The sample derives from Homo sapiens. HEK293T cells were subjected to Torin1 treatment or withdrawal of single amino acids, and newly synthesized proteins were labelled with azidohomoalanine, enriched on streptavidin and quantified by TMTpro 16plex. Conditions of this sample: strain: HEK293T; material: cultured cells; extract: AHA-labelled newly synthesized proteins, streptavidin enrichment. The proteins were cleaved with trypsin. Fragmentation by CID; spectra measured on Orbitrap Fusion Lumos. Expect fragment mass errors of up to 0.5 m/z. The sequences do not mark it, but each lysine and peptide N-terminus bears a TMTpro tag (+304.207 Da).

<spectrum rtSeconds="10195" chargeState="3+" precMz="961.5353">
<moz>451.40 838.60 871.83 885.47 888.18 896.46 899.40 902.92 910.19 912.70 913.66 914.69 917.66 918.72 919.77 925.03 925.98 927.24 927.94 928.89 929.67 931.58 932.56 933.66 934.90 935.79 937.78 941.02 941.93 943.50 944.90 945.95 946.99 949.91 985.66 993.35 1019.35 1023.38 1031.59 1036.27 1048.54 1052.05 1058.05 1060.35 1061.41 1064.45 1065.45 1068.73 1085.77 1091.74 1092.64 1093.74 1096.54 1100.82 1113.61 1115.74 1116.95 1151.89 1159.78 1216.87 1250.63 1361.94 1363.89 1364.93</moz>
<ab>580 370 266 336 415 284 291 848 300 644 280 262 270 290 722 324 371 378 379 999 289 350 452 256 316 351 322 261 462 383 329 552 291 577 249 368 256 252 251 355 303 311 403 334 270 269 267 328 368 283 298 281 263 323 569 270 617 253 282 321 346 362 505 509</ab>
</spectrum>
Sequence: QLYEPLVMQLIHWFTNNK
Est. probability: 99%
Elemental formula: C123[13C]14H210N28[15N]4O33S
Protein: DNA-dependent protein kinase catalytic subunit (PRKDC, P78527)
Measured neutral mass: 2881.584 Da
Fragment assignments: 451.40 [y1], 838.60 [b4], 885.47 [b12++], 917.66 [b5-H2O], 935.79 [b5], 1023.38 [y14++], 1031.59 [b6-NH3], 1048.54 [b6], 1052.05 [b14++], 1113.61 [y6], 1159.78 [b16++], 1216.87 [b17++], 1250.63 [y7], 1363.89 [y8], 1364.93 [y8 M+1]